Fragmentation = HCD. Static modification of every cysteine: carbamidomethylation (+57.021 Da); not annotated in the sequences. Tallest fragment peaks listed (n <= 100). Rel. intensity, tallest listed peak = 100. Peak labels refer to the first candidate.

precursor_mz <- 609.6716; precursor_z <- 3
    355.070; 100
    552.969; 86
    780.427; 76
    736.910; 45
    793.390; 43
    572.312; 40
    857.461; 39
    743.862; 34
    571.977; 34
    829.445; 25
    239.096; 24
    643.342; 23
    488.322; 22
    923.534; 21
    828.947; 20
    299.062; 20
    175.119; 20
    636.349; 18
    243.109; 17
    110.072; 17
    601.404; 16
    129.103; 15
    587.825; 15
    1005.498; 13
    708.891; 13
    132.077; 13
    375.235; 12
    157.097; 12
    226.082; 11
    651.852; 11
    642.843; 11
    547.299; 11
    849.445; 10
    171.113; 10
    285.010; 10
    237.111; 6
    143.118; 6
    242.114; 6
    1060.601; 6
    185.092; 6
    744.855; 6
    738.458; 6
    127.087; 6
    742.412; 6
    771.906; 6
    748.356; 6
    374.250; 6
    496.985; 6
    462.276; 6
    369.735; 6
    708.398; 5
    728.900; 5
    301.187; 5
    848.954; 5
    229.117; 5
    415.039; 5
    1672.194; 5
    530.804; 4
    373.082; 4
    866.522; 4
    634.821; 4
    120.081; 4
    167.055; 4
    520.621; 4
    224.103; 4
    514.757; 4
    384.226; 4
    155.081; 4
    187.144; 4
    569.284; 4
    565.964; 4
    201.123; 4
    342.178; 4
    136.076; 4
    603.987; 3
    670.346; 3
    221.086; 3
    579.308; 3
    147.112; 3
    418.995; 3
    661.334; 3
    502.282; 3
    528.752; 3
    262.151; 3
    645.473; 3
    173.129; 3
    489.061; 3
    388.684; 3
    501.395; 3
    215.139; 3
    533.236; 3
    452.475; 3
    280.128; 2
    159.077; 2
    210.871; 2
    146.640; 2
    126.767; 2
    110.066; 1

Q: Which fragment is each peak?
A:
- y1+ +R, 175.119
- y2+ +S, 262.151
- y3+ +L, 375.235
- y4+ +I, 488.322
- y5+ +L, 601.404
- y6+ +H, 738.458
- y6++, 369.735
- y7+ +Q, 866.522
- y8+ +G, 923.534
- y8++, 462.276
- y9+ +H, 1060.601
- y9++, 530.804
- y10++ +N, 587.825
- y11++ +Q, 651.852
- y12++ +L, 708.398
- y13++ +G, 736.910
- y14++ +S, 780.427
- y14+++, 520.621
- y15++ +P, 828.947
- y15+++, 552.969
- y16++ +G, 857.461
- y16+++, 571.977
- b2+ +LG, 171.113
- b13++, 670.346
- y10-NH3++, 579.308
- y11-NH3++, 643.342
- y14-NH3++, 771.906
- y16-NH3++, 848.954
- a2+, 143.118
- int. GPS-H2O, 224.103
- int. GPS, 242.114
- imm(H), 110.072
- y16+++ M+1, 572.312
- y15++ M+1, 829.445

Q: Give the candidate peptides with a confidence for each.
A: LGPSGLQNHGQHLILSR
Confidence: 0.99